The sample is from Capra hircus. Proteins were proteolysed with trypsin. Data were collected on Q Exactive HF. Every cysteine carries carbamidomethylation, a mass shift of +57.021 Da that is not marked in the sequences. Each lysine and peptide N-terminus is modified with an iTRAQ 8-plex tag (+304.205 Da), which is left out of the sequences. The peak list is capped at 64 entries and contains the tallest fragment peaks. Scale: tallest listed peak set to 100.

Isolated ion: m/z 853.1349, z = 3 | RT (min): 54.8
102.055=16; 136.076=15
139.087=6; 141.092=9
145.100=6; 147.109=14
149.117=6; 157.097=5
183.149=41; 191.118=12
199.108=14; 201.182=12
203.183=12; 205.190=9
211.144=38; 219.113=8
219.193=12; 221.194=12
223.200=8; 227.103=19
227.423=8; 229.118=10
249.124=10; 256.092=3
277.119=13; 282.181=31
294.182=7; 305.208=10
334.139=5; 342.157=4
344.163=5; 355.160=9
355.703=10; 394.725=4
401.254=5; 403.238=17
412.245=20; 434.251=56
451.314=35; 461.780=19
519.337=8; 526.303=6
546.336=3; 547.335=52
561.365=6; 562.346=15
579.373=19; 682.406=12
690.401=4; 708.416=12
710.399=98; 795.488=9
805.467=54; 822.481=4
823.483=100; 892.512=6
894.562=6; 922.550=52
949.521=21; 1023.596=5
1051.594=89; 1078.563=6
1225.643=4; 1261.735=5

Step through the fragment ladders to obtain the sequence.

Precursor record: m/z 853.1349 | charge 3+ | neutral mass 2556.383 Da.

y ladder, starting at 19.018 for water plus a proton, read from the C-terminus:
y1 451.314: +432.296 = K(+304.21)
y2 579.373: +128.059 = Q
y3 708.416: +129.043 = E
y4 805.467: +97.051 = P
y6 949.521: +144.054 = a gap (could be G + S, in either order)
y7 1078.563: +129.042 = E
Last y -> MH+ (whole peptide): 1478.83 = residues not identified by this step

From a start of one proton (1.007), the b ions read from the N-terminal end:
b1 434.251: +433.244 = E with the terminal +304.21
b2 547.335: +113.084 = L/I
b3 710.399: +163.064 = Y
b4 823.483: +113.084 = L/I
b5 922.550: +99.067 = V
b6 1051.594: +129.044 = E
b8 1261.735: +210.141 = a gap (could be L/I + P, in either order)

From b 1261.735, y 1078.563 and the neutral mass: 218.10 = a gap (could be A + F, in either order)

Combined: ELYLVE[gap 210.141][gap 218.10]E[gap 144.054]PEQK. These steps give only the mass of each gap. Any L could be I.

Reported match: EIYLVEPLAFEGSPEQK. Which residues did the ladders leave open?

PL weighs 210.137, for the gap of 210.141.
AF weighs 218.106, for the gap of 218.10.
GS weighs 144.053, for the gap of 144.054.
Calculated mass 2556.394 Da; observed 2556.383 Da.

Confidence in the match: 99%
Peak labels: {"823.483": "b4", "710.399": "b3", "1051.594": "b6", "434.251": "b1", "805.467": "y4", "547.335": "b2", "922.550": "b5", "183.149": "internal PL-CO", "211.144": "internal PL", "451.314": "y1", "282.181": "internal PLA", "949.521": "y6", "227.103": "internal EP", "579.373": "y2", "403.238": "y4++", "102.055": "immonium E", "136.076": "immonium Y", "562.346": "y2-NH3", "199.108": "internal EP-CO", "277.119": "internal FE", "682.406": "a3", "191.118": "internal AF-CO", "708.416": "y3", "249.124": "internal FE-CO", "229.118": "internal VE", "355.160": "internal PEQ", "795.488": "a4", "219.113": "internal AF", "519.337": "a2", "1078.563": "y7", "561.365": "y2-H2O", "1023.596": "a6", "334.139": "internal FEG", "1261.735": "b8", "394.725": "y4-NH3++", "690.401": "y3-H2O"}